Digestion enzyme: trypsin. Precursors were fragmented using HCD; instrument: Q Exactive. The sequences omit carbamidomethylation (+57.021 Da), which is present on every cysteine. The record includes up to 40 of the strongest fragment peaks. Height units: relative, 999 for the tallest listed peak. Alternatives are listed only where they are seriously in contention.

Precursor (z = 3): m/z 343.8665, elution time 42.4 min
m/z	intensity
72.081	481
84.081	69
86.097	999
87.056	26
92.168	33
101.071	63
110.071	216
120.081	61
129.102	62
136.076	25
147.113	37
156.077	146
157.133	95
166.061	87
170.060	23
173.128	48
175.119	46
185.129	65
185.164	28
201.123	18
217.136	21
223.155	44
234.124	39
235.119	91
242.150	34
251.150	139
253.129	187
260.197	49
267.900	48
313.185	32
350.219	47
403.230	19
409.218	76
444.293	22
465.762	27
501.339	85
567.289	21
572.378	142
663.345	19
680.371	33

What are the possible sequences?
1) VIHLSNLPH | 0.99

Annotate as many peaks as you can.
72.081 is imm. V; 86.097 is imm. L/I; 87.056 is imm. N; 110.071 is imm. H; 156.077 is y1; 173.128 is int(LS-CO); 185.164 is a2; 201.123 is int(LS); 223.155 is int(IH-CO); 235.119 is y2-H2O; 251.150 is int(IH); 253.129 is y2; 350.219 is b3; 409.218 is y7²⁺; 465.762 is y8²⁺; 567.289 is y5; 663.345 is y6-NH3; 680.371 is y6

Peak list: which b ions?
b3.